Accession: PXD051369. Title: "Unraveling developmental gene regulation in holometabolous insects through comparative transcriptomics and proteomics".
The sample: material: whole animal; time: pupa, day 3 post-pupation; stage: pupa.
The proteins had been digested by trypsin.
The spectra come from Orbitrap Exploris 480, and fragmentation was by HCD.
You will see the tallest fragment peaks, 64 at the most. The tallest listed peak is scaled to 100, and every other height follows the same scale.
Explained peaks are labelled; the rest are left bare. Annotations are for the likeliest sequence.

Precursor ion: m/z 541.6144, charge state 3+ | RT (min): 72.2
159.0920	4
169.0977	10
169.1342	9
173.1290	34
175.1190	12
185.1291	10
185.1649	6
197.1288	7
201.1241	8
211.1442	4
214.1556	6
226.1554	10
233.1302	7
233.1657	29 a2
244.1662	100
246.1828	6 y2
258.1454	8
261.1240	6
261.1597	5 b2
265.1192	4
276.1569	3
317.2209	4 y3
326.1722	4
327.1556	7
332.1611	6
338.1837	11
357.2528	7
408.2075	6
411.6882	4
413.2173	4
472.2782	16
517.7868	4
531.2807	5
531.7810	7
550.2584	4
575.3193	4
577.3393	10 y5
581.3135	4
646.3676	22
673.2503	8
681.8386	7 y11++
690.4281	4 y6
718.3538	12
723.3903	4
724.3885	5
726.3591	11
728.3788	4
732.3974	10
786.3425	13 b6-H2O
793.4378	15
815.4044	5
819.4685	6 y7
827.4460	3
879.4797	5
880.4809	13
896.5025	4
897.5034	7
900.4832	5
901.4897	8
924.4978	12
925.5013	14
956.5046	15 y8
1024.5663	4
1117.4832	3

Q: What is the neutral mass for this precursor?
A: In daltons, 1621.821, from (m/z − 1.00728) × 3.

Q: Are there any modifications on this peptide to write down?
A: None.

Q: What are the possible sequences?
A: {"FIYENHEIPYAVK": "confident"}

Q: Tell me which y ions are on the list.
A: y2, y3, y5, y6, y7, y8 and y11.

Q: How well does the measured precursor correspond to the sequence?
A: Calc. m/z 541.6120, error +4.5 ppm.